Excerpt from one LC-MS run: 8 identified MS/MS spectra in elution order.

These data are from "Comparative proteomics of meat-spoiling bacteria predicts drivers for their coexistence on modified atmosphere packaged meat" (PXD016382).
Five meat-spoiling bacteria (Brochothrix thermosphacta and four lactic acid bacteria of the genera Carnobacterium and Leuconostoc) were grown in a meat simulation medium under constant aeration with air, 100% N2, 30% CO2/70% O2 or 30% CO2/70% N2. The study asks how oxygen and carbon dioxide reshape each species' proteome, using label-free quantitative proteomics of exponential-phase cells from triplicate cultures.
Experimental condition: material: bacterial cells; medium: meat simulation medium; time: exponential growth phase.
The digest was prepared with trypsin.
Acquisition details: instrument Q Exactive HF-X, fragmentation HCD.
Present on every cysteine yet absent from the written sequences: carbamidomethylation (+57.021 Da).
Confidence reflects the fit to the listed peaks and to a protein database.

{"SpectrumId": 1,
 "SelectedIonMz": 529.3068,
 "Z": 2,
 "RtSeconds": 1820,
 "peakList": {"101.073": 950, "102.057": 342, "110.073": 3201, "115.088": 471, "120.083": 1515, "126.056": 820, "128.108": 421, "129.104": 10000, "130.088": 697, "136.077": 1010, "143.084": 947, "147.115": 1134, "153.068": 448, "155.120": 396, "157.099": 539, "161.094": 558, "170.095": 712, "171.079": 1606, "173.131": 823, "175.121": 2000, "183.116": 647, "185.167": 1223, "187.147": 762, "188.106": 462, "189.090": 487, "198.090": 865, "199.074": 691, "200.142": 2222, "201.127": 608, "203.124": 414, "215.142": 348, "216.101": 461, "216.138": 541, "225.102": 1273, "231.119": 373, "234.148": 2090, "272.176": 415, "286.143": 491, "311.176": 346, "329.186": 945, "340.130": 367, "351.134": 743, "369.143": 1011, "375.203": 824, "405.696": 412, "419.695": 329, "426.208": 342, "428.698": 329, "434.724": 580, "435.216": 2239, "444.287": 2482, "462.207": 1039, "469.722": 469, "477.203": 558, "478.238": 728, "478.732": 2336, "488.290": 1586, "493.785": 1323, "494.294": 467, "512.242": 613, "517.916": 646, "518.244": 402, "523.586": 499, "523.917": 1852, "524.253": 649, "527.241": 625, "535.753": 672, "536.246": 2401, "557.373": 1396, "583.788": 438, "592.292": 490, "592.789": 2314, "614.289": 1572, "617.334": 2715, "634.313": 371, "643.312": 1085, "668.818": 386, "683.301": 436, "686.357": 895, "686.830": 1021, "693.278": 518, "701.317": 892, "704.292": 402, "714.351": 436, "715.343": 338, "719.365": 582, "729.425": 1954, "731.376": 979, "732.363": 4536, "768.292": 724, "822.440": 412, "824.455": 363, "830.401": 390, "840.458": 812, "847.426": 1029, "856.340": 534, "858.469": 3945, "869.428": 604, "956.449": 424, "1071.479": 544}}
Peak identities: 147.115 [y1] | 234.148 [y2] | 444.287 [y4] | 557.373 [y5] | 729.425 [y7] | 858.469 [y8] | 493.785 [y9(2+)] | 200.142 [b2] | 329.186 [b3] | 824.455 [b8] | 129.104 [y1-H2O] | 130.088 [y1-NH3] | 216.138 [y2-H2O] | 840.458 [y8-H2O] | 183.116 [b2-NH3] | 311.176 [b3-H2O] | 286.143 [internal GDL] | 102.057 [imm E]
First choice: AKEGDLPISK
Match probability: 0.99
Alternatives: none
Theoretical neutral mass: 1056.5815 Da
Error: +16.6 ppm
Share of listed intensity explained: 30%
Observed mass: 1056.599 Da
Likely also present: QSSTLDSHNELAER, 3+, precursor 529.59. Ions: 175.121 [y1] | 216.101 [b2] | 375.203 [y3] | 488.290 [y4] | 617.334 [y5] | 731.376 [y6]

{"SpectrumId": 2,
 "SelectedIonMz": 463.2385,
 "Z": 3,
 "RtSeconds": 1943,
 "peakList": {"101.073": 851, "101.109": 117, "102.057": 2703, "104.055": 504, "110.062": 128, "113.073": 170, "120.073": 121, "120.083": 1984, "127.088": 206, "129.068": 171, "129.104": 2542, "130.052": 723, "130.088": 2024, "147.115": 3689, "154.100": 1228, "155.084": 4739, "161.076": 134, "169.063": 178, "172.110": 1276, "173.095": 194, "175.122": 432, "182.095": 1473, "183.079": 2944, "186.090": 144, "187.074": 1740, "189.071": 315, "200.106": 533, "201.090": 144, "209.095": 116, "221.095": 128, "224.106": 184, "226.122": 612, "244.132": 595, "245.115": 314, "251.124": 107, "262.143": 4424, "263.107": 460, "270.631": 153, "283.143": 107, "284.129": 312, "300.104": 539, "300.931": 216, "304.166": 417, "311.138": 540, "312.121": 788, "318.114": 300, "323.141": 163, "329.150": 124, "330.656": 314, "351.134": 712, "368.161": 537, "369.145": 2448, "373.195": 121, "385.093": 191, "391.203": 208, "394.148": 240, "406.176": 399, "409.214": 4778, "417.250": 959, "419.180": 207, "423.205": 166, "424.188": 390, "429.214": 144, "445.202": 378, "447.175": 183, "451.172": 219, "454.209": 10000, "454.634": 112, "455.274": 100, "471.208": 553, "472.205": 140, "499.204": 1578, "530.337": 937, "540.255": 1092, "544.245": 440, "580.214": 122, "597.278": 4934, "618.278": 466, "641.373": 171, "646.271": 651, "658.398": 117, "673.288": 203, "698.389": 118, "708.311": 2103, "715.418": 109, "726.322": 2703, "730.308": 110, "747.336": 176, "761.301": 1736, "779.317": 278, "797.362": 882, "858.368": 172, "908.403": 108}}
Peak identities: 175.122 [y1] | 304.166 [y2] | 417.250 [y3] | 530.337 [y4] | 658.398 [y5] | 715.418 [y6] | 429.214 [b4] | 544.245 [b5] | 673.288 [b6] | 730.308 [b7] | 858.368 [b8] | 641.373 [y5-NH3] | 698.389 [y6-NH3] | 226.122 [b2-NH3] | 113.073 [b2-H2O(2+)] | 101.109 [a1] | 101.073 [imm Q] | 102.057 [imm E]
First choice: KNADDEGQLLER
Match probability: 0.90
Alternatives: none
Theoretical neutral mass: 1386.6739 Da
Error: +14.2 ppm
Share of listed intensity explained: 10%
Observed mass: 1386.694 Da
Likely also present: QAEGMFDK, 2+, precursor 463.21. Ions: 147.115 [y1] | 200.106 [b2] | 262.143 [y2] | 329.150 [b3] | 409.214 [y3] | 540.255 [y4] | 597.278 [y5] | 726.322 [y6] | 779.317 [b7] | 797.362 [y7]

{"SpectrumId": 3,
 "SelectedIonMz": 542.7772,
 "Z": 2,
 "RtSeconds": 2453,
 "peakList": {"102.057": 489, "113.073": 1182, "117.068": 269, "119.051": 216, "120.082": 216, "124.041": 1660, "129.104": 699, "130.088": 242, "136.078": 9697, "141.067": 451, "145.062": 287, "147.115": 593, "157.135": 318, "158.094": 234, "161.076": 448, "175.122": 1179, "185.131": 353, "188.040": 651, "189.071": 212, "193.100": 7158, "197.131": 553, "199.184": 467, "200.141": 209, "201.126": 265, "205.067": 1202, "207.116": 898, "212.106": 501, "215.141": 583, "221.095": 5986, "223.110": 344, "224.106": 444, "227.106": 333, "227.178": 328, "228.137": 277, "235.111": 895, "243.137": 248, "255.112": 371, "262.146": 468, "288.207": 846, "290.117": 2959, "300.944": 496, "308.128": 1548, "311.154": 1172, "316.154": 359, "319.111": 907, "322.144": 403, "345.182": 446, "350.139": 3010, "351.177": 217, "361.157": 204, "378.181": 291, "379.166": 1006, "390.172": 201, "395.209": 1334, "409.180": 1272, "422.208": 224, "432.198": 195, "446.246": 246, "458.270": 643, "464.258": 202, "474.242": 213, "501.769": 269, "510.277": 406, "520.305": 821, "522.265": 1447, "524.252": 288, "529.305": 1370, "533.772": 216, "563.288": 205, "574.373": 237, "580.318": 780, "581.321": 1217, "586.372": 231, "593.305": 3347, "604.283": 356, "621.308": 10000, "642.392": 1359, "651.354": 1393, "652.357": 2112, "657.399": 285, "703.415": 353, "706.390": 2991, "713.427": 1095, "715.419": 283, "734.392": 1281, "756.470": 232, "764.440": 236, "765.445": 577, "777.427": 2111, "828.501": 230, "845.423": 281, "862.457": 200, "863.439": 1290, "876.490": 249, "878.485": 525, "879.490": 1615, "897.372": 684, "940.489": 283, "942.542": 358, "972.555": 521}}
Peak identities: 147.115 [y1] | 262.146 [y2] | 409.180 [y3] | 522.265 [y4] | 593.305 [y5] | 706.390 [y6] | 777.427 [y7] | 940.489 [y8] | 145.062 [b2] | 308.128 [b3] | 379.166 [b4] | 563.288 [b6] | 129.104 [y1-H2O] | 130.088 [y1-NH3] | 529.305 [y5-CH4SO] | 642.392 [y6-CH4SO] | 345.182 [y6-NH3(2+)] | 713.427 [y7-CH4SO] | 876.490 [y8-CH4SO] | 290.117 [b3-H2O] | 361.157 [b4-H2O] | 474.242 [b5-H2O] | 117.068 [a2] | 533.772 [prec-H2O(2+)] | 322.144 [internal SYA] | 136.078 [imm Y]
First choice: GSYALALM(ox)DK
Match probability: 0.99
Alternatives: none
Theoretical neutral mass: 1083.5270 Da
Error: +11.8 ppm
Share of listed intensity explained: 35%
Observed mass: 1083.540 Da
Likely also present: GM(ox)NLAYELR, 2+, precursor 541.78. Ions: 175.122 [y1] | 205.067 [b2] | 288.207 [y2] | 319.111 [b3] | 432.198 [b4] | 580.318 [y4] | 651.354 [y5] | 764.440 [y6] | 878.485 [y7]

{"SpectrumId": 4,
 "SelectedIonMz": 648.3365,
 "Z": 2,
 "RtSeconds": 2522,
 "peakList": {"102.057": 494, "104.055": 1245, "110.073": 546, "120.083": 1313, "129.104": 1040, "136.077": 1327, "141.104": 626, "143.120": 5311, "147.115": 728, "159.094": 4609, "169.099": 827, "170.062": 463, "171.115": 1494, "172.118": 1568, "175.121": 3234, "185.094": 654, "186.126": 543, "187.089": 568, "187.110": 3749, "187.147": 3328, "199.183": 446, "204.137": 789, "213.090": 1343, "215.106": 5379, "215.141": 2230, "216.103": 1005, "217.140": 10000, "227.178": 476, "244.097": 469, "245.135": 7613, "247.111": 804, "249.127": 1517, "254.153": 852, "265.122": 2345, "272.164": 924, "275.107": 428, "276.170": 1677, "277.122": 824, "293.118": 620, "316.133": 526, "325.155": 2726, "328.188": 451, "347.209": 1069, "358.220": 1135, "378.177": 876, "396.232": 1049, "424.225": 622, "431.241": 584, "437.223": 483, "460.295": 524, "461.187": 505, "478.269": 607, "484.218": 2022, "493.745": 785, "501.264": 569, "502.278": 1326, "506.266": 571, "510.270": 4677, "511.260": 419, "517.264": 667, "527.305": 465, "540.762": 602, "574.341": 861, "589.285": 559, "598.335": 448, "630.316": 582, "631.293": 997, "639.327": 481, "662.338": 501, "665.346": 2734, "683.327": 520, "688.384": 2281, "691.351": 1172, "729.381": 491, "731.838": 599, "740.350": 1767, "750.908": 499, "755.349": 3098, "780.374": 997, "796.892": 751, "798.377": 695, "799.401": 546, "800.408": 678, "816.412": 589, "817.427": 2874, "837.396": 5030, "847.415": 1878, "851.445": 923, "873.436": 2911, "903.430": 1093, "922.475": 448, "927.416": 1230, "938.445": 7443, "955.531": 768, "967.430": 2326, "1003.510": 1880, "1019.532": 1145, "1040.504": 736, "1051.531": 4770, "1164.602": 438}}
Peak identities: 175.121 [y1] | 431.241 [y3] | 502.278 [y4] | 665.346 [y5] | 780.374 [y6] | 837.396 [y7] | 938.445 [y8] | 1051.531 [y9] | 245.135 [b2] | 358.220 [b3] | 517.264 [y9-H2O(2+)] | 847.415 [b8-H2O] | 217.140 [a2] | 639.327 [prec-H2O(2+)] | 254.153 [internal LTG-H2O] | 272.164 [internal LTG] | 104.055 [imm M] | 136.077 [imm Y]
First choice: MLLTGDYAQQR
Match probability: 0.99
Alternatives: none
Theoretical neutral mass: 1294.6340 Da
Error: +18.9 ppm
Share of listed intensity explained: 34%
Observed mass: 1294.658 Da
Likely also present: EYWENNLATR, 2+, precursor 648.31. Ions: 276.170 [y2] | 293.118 [b2] | 347.209 [y3] | 460.295 [y4] | 574.341 [y5] | 688.384 [y6] | 817.427 [y7] | 1003.510 [y8]

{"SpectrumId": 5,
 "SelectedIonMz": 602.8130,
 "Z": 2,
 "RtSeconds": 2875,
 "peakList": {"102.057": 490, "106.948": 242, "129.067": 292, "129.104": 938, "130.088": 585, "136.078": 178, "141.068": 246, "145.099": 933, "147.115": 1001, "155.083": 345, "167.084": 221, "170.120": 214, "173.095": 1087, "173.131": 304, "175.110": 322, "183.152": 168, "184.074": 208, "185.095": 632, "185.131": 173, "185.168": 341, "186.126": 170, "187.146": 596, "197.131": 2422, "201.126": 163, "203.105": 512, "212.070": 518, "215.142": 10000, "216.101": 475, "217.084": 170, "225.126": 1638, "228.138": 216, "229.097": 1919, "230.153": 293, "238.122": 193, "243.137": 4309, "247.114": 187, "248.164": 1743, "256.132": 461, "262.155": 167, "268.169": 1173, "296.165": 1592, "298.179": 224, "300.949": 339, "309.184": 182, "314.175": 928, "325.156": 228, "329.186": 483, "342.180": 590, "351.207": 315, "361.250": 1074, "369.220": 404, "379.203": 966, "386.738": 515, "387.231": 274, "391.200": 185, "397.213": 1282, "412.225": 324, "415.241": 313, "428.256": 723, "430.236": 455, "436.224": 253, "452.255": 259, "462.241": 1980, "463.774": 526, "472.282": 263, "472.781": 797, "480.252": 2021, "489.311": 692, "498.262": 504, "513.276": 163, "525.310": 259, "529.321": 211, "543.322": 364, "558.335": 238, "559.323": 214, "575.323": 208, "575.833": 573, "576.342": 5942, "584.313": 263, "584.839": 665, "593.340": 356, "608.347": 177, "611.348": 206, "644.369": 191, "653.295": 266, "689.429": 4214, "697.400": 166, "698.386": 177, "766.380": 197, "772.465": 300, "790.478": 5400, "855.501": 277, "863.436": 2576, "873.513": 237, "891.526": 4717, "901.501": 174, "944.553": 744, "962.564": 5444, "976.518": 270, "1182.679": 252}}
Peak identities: 262.155 [y2] | 391.200 [y3] | 653.295 [y5] | 766.380 [y6] | 863.436 [y7] | 976.518 [y8] | 229.097 [b2] | 342.180 [b3] | 480.252 [y8-NH3(2+)] | 212.070 [b2-NH3] | 325.156 [b3-NH3] | 102.057 [imm E]
First choice: NNLPIFDESR
Match probability: 0.90
Alternatives: none
Theoretical neutral mass: 1203.5884 Da
Error: +19.1 ppm
Share of listed intensity explained: 10%
Observed mass: 1203.611 Da

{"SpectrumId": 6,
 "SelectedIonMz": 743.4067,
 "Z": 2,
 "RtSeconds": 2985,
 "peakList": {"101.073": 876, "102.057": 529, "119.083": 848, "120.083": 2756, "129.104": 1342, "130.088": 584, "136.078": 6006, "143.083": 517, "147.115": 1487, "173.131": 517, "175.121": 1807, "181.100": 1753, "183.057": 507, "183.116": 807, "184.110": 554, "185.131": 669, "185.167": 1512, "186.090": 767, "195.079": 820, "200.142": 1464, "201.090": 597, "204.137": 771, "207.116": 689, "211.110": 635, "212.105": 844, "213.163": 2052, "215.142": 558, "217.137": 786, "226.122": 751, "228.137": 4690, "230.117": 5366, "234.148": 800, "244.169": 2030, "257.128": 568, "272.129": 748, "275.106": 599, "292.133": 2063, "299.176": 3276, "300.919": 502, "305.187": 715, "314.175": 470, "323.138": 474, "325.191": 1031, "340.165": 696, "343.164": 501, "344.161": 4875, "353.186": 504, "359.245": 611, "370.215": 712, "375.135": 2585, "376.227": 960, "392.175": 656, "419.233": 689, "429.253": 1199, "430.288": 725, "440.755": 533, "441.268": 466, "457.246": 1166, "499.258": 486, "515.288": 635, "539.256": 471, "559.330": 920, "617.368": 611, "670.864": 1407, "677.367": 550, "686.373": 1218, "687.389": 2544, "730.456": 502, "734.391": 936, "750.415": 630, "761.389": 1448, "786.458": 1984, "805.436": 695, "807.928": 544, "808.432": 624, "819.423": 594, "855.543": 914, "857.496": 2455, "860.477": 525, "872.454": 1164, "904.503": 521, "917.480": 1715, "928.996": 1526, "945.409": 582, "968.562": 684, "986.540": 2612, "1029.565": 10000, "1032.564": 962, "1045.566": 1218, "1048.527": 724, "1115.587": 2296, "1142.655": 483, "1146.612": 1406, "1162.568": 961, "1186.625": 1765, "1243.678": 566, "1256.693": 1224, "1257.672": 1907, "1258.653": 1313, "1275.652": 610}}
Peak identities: 175.121 [y1] | 392.175 [y3] | 819.423 [y7] | 1029.565 [y9] | 515.288 [y9(2+)] | 1142.655 [y10] | 1256.693 [y11] | 230.117 [b2] | 344.161 [b3] | 457.246 [b4] | 212.105 [b2-H2O] | 429.253 [a4] | 325.191 [internal NIP] | 101.073 [imm Q]
First choice: TQNIPLSQVIGCR
Match probability: 0.90
Alternatives: none
Theoretical neutral mass: 1484.7769 Da
Error: +14.7 ppm
Share of listed intensity explained: 24%
Observed mass: 1484.799 Da
Likely also present: LNAAEEAVQEAAIR, 2+, precursor 742.90. Ions: 228.137 [b2] | 299.176 [b3] | 359.245 [y3] | 370.215 [b4] | 499.258 [b5] | 559.330 [y5] | 687.389 [y6] | 786.458 [y7] | 857.496 [y8] | 986.540 [y9] | 1115.587 [y10] | 1186.625 [y11]

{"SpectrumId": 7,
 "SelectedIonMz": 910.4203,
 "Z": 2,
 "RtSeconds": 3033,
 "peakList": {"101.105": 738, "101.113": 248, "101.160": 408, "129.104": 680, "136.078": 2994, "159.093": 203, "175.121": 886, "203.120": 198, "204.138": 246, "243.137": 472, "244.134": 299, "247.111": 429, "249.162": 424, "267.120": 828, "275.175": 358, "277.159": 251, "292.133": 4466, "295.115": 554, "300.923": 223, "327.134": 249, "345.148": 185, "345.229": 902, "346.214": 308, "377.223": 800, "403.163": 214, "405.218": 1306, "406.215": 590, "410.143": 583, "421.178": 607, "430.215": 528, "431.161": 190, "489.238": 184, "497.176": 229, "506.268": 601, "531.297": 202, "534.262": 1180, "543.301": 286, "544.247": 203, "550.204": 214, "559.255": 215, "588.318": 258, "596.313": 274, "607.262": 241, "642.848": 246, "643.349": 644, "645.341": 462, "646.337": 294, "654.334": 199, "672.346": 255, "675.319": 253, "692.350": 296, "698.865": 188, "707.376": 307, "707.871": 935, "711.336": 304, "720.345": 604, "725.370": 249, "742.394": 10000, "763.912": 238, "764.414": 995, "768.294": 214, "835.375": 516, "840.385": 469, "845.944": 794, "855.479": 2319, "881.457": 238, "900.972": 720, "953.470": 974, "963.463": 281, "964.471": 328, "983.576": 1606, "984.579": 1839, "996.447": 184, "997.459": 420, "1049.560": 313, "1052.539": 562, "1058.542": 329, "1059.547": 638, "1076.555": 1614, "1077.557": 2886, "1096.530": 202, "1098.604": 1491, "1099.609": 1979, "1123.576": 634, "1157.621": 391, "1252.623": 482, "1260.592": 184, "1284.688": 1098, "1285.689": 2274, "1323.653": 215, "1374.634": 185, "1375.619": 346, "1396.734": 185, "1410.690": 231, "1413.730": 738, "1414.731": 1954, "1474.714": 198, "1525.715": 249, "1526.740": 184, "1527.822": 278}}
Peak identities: 204.138 [y2] | 275.175 [y3] | 346.214 [y4] | 596.313 [y6] | 711.336 [y7] | 840.385 [y8] | 953.470 [y9] | 1052.539 [y10] | 1123.576 [y11] | 1252.623 [y12] | 1323.653 [y13] | 1410.690 [y14] | 1525.715 [y15] | 295.115 [b2] | 410.143 [b3] | 497.176 [b4] | 768.294 [b7] | 129.104 [y1-H2O] | 550.204 [b5-H2O] | 267.120 [a2] | 136.078 [imm Y]
First choice: M(ox)FDSAEAVIEDSYAAGK
Match probability: 0.99
Alternatives: none
Theoretical neutral mass: 1818.7982 Da
Error: +15.3 ppm
Share of listed intensity explained: 16%
Observed mass: 1818.826 Da
Likely also present: GAYIEWDKLPGGGEGIR, 2+, precursor 909.48. Ions: 175.121 [y1] | 292.133 [b3] | 345.229 [y3] | 405.218 [b4] | 531.297 [y5] | 534.262 [b5] | 588.318 [y6] | 645.341 [y7] | 720.345 [b6] | 742.394 [y8] | 835.375 [b7] | 855.479 [y9] | 963.463 [b8] | 983.576 [y10] | 1076.555 [b9] | 1098.604 [y11] | 1284.688 [y12] | 1413.730 [y13]

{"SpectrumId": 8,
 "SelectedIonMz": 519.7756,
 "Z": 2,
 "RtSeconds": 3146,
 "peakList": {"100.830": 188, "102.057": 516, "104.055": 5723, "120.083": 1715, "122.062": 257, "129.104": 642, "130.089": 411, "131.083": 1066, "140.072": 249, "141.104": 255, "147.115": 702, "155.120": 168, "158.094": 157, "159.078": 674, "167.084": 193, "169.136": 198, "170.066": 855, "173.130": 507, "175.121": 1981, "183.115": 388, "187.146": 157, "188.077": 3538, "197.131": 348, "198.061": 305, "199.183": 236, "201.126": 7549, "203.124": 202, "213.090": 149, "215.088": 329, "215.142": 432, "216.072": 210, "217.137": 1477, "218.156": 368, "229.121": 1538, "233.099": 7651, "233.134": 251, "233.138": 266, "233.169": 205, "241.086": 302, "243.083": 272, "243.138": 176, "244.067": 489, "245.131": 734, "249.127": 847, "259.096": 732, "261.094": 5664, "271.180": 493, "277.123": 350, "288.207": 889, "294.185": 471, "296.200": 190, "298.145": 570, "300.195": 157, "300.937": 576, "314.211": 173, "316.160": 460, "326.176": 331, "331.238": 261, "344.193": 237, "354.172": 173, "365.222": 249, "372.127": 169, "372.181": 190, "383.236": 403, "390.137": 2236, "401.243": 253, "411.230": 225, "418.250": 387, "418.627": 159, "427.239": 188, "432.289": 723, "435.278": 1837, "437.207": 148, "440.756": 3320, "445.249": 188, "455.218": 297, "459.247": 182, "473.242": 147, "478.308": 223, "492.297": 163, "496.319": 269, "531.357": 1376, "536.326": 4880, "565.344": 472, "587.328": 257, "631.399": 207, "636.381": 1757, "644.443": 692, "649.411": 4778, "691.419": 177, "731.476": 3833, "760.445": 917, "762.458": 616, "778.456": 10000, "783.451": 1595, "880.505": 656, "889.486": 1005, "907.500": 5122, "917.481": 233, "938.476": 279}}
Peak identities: 175.121 [y1] | 288.207 [y2] | 435.278 [y3] | 536.326 [y4] | 649.411 [y5] | 778.456 [y6] | 907.500 [y7] | 261.094 [b2] | 390.137 [b3] | 158.094 [y1-NH3] | 271.180 [y2-NH3] | 418.250 [y3-NH3] | 631.399 [y5-H2O] | 760.445 [y6-H2O] | 889.486 [y7-H2O] | 445.249 [y7-H2O(2+)] | 243.083 [b2-H2O] | 372.127 [b3-H2O] | 233.099 [a2] | 187.146 [internal LT-CO] | 197.131 [internal LT-H2O] | 215.142 [internal LT] | 241.086 [internal EE-H2O] | 243.138 [internal EL] | 249.127 [internal TF] | 259.096 [internal EE] | 354.172 [internal EEL-H2O] | 372.181 [internal EEL] | 102.057 [imm E] | 104.055 [imm M] | 120.083 [imm F]
First choice: MEELTFLR
Match probability: 0.99
Alternatives: none
Theoretical neutral mass: 1037.5216 Da
Error: +14.5 ppm
Share of listed intensity explained: 56%
Observed mass: 1037.537 Da